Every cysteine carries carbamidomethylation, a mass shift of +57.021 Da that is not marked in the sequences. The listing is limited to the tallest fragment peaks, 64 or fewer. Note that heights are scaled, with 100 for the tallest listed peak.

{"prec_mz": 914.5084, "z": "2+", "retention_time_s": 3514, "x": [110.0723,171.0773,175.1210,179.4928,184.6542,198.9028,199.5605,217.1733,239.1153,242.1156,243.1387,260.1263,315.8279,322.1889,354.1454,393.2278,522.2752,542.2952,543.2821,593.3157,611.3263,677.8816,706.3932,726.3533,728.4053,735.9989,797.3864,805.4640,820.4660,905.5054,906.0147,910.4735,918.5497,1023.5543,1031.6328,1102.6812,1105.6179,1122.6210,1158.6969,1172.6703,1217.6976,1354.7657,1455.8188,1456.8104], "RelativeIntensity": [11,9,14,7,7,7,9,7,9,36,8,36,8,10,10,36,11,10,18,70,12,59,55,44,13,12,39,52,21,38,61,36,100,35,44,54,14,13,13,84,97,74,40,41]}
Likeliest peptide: TSALTHDAILVIAEAFR, firm
Formula: C82H134N22O25
Calculated mass: 1826.9890 Da
Matched intensity: 85%
Taxon: Homo sapiens
Measured neutral mass: 1827.002 Da
Ion assignments:
| m/z | ion |
|---|---|
| 110.0723 | H immonium |
| 171.0773 | b(2)-H2O |
| 175.1210 | y(1) |
| 239.1153 | internal TH |
| 242.1156 | b(3)-H2O |
| 260.1263 | b(3) |
| 322.1889 | y(2) |
| 354.1454 | internal THD |
| 393.2278 | y(3) |
| 522.2752 | y(4) |
| 593.3157 | y(5) |
| 611.3263 | b(6) |
| 677.8816 | y(12)^2 |
| 706.3932 | y(6) |
| 726.3533 | b(7) |
| 728.4053 | y(13)^2 |
| 797.3864 | b(8) |
| 805.4640 | y(7) |
| 820.4660 | y(15)^2 |
| 905.5054 | precursor-H2O^2 |
| 906.0147 | precursor-NH3^2 |
| 910.4735 | b(9) |
| 918.5497 | y(8) |
| 1023.5543 | b(10) |
| 1031.6328 | y(9) |
| 1102.6812 | y(10) |
| 1122.6210 | b(11) |
| 1217.6976 | y(11) |
| 1354.7657 | y(12) |
| 1455.8188 | y(13) |
| 1456.8104 | y(13) 13C |

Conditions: Organism of origin: Homo sapiens. Fragmented using HCD.